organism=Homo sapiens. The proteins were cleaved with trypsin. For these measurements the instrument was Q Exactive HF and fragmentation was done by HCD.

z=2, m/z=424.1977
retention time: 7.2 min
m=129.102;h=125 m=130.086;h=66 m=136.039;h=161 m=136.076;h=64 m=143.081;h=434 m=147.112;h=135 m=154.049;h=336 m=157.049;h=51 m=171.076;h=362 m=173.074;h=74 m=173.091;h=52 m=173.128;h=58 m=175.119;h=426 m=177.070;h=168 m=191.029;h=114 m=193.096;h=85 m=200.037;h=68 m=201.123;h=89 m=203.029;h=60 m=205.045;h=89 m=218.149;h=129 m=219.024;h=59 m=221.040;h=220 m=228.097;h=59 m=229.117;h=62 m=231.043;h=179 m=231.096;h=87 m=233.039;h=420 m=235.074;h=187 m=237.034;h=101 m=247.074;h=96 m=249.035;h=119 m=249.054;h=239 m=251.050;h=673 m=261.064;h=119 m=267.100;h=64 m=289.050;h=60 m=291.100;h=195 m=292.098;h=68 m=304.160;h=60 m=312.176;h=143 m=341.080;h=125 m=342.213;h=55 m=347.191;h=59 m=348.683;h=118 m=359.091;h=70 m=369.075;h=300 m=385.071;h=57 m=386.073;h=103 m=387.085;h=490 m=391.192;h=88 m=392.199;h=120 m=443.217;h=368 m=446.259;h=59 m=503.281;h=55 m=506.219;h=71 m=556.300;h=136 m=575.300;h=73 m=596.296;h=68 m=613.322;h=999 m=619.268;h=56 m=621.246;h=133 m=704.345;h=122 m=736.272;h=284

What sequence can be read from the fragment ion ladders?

A neutral mass of 846.381 Da follows from the precursor at m/z 424.1977 with charge 2+.

We read the y series from the C-terminus, starting from water plus a proton (19.018):
y1 175.119: +156.101 = R
y2 312.176: +137.057 = H
y3 443.217: +131.041 = M
y4 556.300: +113.083 = L/I
y5 613.322: +57.022 = G
From the final y ion to the whole peptide (MH+): 234.07 = a gap, perhaps M(+15.99) + S

The b series is read from the N-terminus and starts from a proton (1.007):
b2 235.074: +234.067 = a gap, perhaps M(+15.99) + S
b3 292.098: +57.024 = G

That gives [234.067 Da]GLMHR; these steps do not settle the rest. L stands for leucine or isoleucine, which have the same mass.

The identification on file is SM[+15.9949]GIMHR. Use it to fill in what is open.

The gap of 234.067 is SM[+15.9949], calculated 234.067.
Its calculated mass is 846.384 Da, and the precursor gives 846.381.

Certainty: 99%
Ion assignments:
m/z 175.119: y1
m/z 312.176: y2
m/z 443.217: y3
m/z 556.300: y4
m/z 613.322: y5
m/z 235.074: b2
m/z 292.098: b3
m/z 596.296: y5-NH3
m/z 171.076: b2-CH4SO
m/z 228.097: b3-CH4SO
m/z 392.199: prec-CH4SO^2